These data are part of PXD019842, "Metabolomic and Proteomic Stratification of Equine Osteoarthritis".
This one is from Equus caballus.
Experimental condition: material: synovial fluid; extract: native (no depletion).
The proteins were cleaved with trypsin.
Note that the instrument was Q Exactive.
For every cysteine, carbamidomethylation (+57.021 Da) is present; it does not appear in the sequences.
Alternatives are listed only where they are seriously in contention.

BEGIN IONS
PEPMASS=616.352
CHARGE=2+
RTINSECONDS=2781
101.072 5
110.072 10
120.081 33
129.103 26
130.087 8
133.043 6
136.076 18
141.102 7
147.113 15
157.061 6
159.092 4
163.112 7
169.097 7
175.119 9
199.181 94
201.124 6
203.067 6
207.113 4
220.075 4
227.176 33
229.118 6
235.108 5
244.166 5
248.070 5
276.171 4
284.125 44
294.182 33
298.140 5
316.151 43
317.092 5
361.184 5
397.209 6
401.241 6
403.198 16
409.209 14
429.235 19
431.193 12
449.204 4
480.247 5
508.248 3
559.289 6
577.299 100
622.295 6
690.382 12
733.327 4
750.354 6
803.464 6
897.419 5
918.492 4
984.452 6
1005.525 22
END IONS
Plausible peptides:
- LLSDLLPADFK 0.99
Modified residues: none | Calculated monoisotopic mass: 1230.6860 Da | Bonds covered: 9 of 10 | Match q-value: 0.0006 | Observed mass: 1230.689 Da | Stretches of unproven order: none
Fragment assignments:
  120.081 imm. F
  129.103 y1-18
  130.087 y1-17
  141.102 internal PA-28
  147.113 y1
  169.097 internal PA
  199.181 a2
  201.124 internal LS
  203.067 internal SD
  227.176 b2
  229.118 internal DL
  276.171 y2-18
  284.125 internal PAD
  294.182 y2
  298.140 internal LSD-18
  316.151 internal LSD
  397.209 internal LPAD
  401.241 a4
  409.209 y3
  429.235 b4
  431.193 internal PADF
  480.247 y4
  559.289 y5-18
  577.299 y5
  690.382 y6
  803.464 y7
  918.492 y8
  1005.525 y9